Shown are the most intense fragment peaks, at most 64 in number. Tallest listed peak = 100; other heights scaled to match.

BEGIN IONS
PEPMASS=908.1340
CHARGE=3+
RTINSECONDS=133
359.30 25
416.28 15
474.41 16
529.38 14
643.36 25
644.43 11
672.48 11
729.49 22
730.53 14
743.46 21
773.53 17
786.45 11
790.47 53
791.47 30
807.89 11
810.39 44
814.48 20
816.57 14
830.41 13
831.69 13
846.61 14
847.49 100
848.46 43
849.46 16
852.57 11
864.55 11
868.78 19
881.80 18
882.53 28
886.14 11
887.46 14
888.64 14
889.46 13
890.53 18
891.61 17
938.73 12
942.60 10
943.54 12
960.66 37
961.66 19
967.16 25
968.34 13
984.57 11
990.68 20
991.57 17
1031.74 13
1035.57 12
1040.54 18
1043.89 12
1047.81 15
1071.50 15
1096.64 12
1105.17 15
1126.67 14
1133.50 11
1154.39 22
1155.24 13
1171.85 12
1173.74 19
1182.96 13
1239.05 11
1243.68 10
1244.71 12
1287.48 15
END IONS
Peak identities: y3+ +LAR at 359.30 | y4+ +G at 416.28 | y5+ +L at 529.38 | y6+ +N at 643.36 | y7+ +F at 790.47 | y8+ +G at 847.49 | y9+ +I at 960.66 | y19++ at 990.68 | b7+ at 743.46 | b8+ +A at 814.48 | b10+ +QE at 1071.50 | b12+ +TA at 1243.68 | b16++ at 846.61 | b18++ +AI at 938.73 | b19++ +G at 967.16 | b20++ +F at 1040.54 | b22++ +NL at 1154.39 | b23-H2O++ at 1173.74 | a8+ at 786.45 | b9+ or y9-H2O+ at 942.60 | y10+ or b20-H2O++ at 1031.74 | y6+ 13C at 644.43 | y7+ 13C at 791.47 | y8+ 13C at 848.46 | y9+ 13C at 961.66
Match: GLC[+57.0215]LADLAQETAFTAEAIGFNLGLAR
Assignment confidence: very high, 99%
PTMs: carbamidomethylation on C3
Monoisotopic mass: 2721.3796 Da
Backbone bonds with an ion: 12 of 25
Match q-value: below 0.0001

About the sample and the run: Digestion protease: trypsin. Source instrument: LTQ Orbitrap Velos. MS2 resolution: low (0.5 m/z tolerance).